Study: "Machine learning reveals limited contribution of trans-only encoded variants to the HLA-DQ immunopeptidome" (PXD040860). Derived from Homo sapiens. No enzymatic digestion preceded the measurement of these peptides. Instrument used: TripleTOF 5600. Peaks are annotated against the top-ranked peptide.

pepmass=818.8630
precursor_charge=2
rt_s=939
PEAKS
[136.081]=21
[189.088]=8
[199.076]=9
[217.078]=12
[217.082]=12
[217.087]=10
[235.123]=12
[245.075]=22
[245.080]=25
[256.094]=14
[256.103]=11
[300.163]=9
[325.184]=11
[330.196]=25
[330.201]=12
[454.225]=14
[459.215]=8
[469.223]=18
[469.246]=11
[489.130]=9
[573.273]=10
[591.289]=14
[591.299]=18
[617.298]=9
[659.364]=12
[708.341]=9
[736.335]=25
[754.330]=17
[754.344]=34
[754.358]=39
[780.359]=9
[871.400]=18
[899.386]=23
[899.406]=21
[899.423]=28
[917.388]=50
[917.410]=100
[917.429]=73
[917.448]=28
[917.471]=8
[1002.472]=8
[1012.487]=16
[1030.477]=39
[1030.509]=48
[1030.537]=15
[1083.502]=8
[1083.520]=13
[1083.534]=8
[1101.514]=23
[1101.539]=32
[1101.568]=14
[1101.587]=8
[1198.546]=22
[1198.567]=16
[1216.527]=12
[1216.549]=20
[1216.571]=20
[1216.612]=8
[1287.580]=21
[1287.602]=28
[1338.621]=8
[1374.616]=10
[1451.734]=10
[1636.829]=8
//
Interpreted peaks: b2 +HP at 235.123, b5 +INE at 591.289, b6 +Y at 754.358, b7 +Y at 917.410, b7^2 at 459.215, b8 +I at 1030.509, b9 +A at 1101.539, b10 +D at 1216.571, b11 +A at 1287.602, b12 +S at 1374.616, y2-H2O at 245.075, b3-H2O at 330.196, b5-H2O at 573.273, b6-H2O at 736.335, b7-H2O at 899.406, b8-H2O at 1012.487, b9-H2O at 1083.520, b10-H2O at 1198.546, internal PINEY at 617.298, internal PINEYY at 780.359
Interpretation: HPINEYYIADASED (prob. 0.99)
Mass error: +3.8 ppm
Cleavages seen: 9 of 13
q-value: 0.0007
From protein: Sortilin-related receptor (SORL1, Q92673)
Location: 344-357
Organism: Homo sapiens
Measured neutral mass: 1635.711 Da